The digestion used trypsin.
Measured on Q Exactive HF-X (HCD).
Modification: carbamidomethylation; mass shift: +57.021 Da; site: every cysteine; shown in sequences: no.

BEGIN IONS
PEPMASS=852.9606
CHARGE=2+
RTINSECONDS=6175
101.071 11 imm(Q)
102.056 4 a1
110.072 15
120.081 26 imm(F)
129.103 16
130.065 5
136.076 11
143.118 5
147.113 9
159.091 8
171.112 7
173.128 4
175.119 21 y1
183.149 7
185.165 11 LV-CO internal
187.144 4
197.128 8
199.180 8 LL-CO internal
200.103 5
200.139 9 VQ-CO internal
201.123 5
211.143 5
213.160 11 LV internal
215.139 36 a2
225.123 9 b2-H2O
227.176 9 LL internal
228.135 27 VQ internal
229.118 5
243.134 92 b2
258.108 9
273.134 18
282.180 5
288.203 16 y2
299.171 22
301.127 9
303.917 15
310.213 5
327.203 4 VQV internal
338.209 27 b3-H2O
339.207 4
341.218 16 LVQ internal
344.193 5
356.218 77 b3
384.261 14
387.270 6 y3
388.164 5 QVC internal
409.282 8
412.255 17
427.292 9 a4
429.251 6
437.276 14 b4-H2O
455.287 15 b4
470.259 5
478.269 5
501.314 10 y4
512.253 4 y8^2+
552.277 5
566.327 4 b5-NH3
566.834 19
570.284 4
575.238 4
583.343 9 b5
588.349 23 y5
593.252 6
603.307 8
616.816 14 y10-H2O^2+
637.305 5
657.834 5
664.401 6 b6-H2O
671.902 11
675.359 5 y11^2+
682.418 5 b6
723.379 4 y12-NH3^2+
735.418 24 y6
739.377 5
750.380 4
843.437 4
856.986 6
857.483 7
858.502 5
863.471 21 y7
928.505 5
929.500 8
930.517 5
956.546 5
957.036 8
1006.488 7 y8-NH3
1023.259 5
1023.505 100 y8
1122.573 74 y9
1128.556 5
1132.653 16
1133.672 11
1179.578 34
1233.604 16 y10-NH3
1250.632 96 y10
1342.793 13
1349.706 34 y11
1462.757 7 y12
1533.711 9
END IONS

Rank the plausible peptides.
#1 ELLVQVCQFSNVLR | very strong, 99%

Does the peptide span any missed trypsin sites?
None.

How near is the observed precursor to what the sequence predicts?
Using the theoretical m/z of 852.9587, one obtains an error of +2.2 ppm.